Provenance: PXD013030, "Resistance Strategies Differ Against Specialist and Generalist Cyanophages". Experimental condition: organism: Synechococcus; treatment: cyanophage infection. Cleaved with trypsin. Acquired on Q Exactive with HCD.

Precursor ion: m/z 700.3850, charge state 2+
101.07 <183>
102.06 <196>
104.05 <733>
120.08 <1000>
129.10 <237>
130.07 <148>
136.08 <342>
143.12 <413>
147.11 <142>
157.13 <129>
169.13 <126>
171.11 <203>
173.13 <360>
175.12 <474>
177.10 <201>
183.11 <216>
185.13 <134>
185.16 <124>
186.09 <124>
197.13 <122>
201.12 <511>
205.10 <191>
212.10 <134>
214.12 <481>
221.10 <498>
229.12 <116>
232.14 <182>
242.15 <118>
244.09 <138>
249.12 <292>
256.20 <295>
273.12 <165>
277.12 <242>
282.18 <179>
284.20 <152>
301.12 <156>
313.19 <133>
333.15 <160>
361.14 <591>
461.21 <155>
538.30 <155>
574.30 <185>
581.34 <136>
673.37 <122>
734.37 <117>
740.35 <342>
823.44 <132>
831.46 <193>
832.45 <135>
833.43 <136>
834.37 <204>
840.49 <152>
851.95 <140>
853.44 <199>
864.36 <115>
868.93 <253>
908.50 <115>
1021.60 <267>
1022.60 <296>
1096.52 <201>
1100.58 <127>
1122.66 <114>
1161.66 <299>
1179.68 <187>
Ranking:
#1 VTVGILHSLTGTMA, moderate, 65%
Ion assignments:
- 104.05: Imm-M
- 173.13: a2
- 183.11: b2-H2O
- 201.12: b2
- 221.10: y2
- 282.18: b3-H2O
- 284.20: GIL internal
- 581.34: b12-H2O(2+)
- 1021.60: b10
- 1022.60: b10 iso1
- 1100.58: y11
- 1161.66: b12-H2O
- 1179.68: b12